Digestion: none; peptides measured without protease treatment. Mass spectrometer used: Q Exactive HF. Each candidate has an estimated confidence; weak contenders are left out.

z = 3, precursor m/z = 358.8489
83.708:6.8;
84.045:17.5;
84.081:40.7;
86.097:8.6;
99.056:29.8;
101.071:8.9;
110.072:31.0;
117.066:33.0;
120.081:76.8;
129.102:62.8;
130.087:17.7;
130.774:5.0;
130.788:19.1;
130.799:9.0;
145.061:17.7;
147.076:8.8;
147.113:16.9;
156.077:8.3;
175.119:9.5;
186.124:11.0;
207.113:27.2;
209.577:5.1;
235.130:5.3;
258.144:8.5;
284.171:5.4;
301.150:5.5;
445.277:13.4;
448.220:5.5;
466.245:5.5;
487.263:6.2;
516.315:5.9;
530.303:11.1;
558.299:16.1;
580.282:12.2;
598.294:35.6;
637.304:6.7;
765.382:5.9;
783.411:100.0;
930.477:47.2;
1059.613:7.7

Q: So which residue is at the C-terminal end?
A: Lysine (K).

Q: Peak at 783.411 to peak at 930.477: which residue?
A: A residue mass of 147.068, that of phenylalanine (F), matches the observed gap of 147.066.

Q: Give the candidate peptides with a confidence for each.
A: GSFGKDQAHK, 0.99

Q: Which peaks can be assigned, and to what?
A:
mz,ion
147.113,y(1)
284.171,y(2)
598.294,y(5)
783.411,y(7)
930.477,y(8)
145.061,b(2)
129.102,y(1)-H2O
130.087,y(1)-NH3
466.245,y(4)-NH3
580.282,y(5)-H2O
117.066,a(2)
186.124,int(GK)
301.150,int(GKD)
448.220,int(FGKD)
84.045,Imm-Q-NH3
84.081,Imm-K-NH3
101.071,Imm-Q
110.072,Imm-H
120.081,Imm-F